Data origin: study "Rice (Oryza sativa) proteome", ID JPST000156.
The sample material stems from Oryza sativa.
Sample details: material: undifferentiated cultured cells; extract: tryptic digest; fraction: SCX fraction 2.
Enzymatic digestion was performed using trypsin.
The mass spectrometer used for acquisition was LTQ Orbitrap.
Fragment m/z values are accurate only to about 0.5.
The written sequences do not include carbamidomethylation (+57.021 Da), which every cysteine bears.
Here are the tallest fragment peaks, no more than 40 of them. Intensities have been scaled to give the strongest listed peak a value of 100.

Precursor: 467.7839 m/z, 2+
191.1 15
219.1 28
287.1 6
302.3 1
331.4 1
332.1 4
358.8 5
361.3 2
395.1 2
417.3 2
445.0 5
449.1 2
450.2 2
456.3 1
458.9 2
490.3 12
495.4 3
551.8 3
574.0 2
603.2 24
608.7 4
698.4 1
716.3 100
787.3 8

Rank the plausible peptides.
FALLETIK - very strong

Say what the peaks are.
y6 716.3, b2 219.1, y5 603.2, a2 191.1, y4 490.3, y7 787.3, y6 2+ 358.8, b4 445.0, b3 332.1, a4 417.3

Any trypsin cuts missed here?
Zero.